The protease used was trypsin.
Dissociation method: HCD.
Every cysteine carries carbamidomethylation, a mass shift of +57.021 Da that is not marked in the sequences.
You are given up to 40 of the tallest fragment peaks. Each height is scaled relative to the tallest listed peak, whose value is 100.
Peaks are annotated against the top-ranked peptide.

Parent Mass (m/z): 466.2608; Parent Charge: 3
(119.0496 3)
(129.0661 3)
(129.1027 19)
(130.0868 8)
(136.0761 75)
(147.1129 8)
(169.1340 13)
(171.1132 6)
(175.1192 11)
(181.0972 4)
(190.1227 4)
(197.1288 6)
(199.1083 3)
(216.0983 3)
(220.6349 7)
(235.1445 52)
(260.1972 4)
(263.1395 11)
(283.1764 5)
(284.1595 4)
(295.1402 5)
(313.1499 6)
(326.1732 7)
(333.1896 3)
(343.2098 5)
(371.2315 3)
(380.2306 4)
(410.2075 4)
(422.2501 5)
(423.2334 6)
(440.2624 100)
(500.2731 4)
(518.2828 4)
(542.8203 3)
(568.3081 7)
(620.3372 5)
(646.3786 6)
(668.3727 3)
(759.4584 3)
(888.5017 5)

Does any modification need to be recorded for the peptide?
No, none to report.

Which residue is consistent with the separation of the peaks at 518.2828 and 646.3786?
Gap: 128.0958 | Match: lysine (K) | Residue mass: 128.0950

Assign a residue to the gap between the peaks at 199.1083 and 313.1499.
They sit 114.0416 apart, and that matches asparagine (N) (residue mass 114.0429).

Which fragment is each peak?
y1 147.1129
y2 260.1972
y4 518.2828
y5 646.3786
y6 759.4584
y6 2+ 380.2306
y7 888.5017
y9 2+ 542.8203
b2 199.1083
b3 313.1499
b4 410.2075
y1-H2O 129.1027
y1-NH3 130.0868
y3-H2O 371.2315
y4-H2O 500.2731
b2-H2O 181.0972
b3-H2O 295.1402
a2 171.1132

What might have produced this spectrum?
PTNPVEIKEELK
How sure: 99%
Lower-ranked matches: nothing close

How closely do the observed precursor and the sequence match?
The calculated value is m/z 466.2609, and the resulting error is -0.3 ppm.